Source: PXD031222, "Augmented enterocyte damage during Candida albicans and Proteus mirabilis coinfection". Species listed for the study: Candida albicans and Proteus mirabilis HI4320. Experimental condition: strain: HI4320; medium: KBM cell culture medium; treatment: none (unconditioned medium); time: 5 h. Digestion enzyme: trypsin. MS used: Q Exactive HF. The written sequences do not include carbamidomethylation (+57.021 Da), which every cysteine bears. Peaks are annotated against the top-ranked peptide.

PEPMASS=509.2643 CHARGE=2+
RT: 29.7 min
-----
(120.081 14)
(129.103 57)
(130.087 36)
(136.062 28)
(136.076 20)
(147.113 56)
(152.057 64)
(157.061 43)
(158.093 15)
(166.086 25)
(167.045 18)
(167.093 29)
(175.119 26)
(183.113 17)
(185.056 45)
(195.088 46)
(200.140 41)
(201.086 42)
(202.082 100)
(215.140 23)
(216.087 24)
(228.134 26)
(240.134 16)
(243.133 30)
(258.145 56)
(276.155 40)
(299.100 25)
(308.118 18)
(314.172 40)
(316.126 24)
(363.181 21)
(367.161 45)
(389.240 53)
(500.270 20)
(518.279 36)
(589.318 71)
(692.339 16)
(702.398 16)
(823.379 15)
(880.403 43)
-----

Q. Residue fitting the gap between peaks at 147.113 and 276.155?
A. The spacing of 129.042 matches glutamate (E), whose residue mass is 129.043.

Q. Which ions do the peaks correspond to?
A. 147.11 (y1 +K), 276.16 (y2 +E), 389.24 (y3 +L), 518.28 (y4 +E), 589.32 (y5 +A), 702.40 (y6 +I), 202.08 (b2 +SN), 316.13 (b3 +N), 129.10 (y1-H2O), 130.09 (y1-NH3), 258.15 (y2-H2O), 500.27 (y4-H2O), 185.06 (b2-NH3), 299.10 (b3-NH3), 200.14 (internal-NI-CO), 201.09 (internal-AE), 215.14 (internal-EL-CO), 228.13 (internal-NI), 243.13 (internal-EL), 314.17 (internal-IAE)

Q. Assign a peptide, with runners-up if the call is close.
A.
- SNNIAELEK [99%]
Likely co-fragmented peptide: HGMSLEGMR, charge 2, m/z 509.23; its peaks: 175.12 (y1), 195.09 (b2), 363.18 (y3), 692.34 (y6), 823.38 (y7), 880.40 (y8)